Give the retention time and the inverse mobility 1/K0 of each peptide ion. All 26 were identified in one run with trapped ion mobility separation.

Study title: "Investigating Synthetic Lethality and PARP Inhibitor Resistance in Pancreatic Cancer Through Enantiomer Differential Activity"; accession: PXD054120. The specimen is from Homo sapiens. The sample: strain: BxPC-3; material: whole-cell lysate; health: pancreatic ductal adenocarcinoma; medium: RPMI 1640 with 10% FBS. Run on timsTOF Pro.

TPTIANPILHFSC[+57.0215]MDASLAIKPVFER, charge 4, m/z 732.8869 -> 1/K0 1.026, RT 50.2 min
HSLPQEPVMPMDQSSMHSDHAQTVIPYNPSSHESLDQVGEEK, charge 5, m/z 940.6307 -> 1/K0 1.044, RT 34.2 min
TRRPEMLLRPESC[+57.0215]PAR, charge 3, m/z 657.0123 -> 1/K0 0.834, RT 18.9 min
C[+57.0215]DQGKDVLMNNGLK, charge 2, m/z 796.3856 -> 1/K0 1.050, RT 23.2 min
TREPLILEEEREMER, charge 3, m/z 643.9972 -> 1/K0 0.921, RT 29.3 min
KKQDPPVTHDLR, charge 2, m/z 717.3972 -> 1/K0 0.979, RT 11.1 min
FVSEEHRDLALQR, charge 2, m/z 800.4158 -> 1/K0 1.077, RT 20.0 min
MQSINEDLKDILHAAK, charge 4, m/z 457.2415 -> 1/K0 0.778, RT 39.7 min
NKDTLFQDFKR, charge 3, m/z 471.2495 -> 1/K0 0.786, RT 23.9 min
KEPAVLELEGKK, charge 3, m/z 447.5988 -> 1/K0 0.771, RT 20.0 min
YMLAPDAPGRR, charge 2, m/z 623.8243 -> 1/K0 0.926, RT 21.7 min
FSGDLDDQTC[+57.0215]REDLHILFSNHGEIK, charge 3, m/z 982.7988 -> 1/K0 1.149, RT 37.3 min
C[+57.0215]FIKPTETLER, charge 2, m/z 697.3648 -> 1/K0 1.018, RT 25.3 min
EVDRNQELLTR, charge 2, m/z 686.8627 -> 1/K0 0.968, RT 18.8 min
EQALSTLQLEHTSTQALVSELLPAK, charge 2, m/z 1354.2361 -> 1/K0 1.365, RT 49.6 min
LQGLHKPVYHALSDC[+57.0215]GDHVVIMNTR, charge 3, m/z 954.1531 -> 1/K0 1.025, RT 27.6 min
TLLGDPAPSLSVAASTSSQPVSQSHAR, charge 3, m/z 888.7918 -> 1/K0 1.144, RT 34.8 min
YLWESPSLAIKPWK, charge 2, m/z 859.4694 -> 1/K0 1.122, RT 43.5 min
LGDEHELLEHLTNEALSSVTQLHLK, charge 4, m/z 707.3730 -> 1/K0 0.986, RT 52.8 min
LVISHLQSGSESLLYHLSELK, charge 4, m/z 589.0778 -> 1/K0 0.919, RT 44.3 min
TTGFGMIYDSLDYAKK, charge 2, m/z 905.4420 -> 1/K0 1.168, RT 40.9 min
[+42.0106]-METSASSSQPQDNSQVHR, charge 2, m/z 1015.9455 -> 1/K0 1.158, RT 19.6 min
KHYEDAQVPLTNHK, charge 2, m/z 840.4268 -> 1/K0 1.053, RT 14.5 min
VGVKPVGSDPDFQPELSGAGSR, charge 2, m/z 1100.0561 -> 1/K0 1.205, RT 30.9 min
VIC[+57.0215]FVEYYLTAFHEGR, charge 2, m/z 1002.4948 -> 1/K0 1.225, RT 52.3 min
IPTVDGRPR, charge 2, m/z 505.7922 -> 1/K0 0.862, RT 16.0 min